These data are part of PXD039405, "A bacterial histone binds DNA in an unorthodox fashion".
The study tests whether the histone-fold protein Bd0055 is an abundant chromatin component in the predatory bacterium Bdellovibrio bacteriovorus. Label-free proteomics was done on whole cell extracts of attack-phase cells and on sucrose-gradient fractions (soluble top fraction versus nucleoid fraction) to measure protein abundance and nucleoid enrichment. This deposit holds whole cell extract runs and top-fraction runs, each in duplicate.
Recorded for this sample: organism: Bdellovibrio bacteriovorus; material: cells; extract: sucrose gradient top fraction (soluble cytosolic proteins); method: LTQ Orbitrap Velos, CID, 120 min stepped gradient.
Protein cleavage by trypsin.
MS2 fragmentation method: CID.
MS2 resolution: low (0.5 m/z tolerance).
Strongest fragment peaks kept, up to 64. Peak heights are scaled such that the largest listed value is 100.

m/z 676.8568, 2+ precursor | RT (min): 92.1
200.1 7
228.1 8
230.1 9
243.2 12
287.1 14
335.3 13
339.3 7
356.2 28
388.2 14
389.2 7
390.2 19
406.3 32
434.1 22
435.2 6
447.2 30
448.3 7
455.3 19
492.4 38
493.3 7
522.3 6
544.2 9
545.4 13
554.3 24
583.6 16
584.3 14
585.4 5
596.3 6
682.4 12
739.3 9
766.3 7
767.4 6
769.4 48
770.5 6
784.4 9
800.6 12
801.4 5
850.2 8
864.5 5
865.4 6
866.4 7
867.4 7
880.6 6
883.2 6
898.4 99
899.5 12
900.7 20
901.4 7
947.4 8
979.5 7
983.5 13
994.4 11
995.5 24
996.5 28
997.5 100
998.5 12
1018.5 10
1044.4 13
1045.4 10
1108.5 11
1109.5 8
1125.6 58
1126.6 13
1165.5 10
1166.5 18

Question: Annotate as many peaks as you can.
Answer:
335.3	y3 +STK
406.3	y4 +A
682.4	y6 +LY
769.4	y7 +S
898.4	y8 +E
997.5	y9 +V
1125.6	y10 +Q
228.1	b2 +NL
356.2	b3 +Q
455.3	b4 +V
584.3	b5 +E
784.4	b7 +SL
947.4	b8 +Y
1018.5	b9 +A
230.1	y2-H2O
388.2	y4-H2O
880.6	y8-H2O
979.5	y9-H2O
1108.5	y10-NH3
554.3	y10-H2O 2+
766.3	b7-H2O
200.1	a2
585.4	b5 isotope
770.5	y7 isotope
899.5	y8 isotope
998.5	y9 isotope
1109.5	y10-NH3 isotope
1126.6	y10 isotope

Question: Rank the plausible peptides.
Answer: NLQVESLYASTK (very high)

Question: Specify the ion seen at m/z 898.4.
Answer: That's y8 at m/z 898.4, in other words the last 8 residues (ESLYASTK), charge 1+.

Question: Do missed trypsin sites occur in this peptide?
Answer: Count: 0.

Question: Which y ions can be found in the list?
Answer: y3, y4, y6, y7, y8, y9 and y10.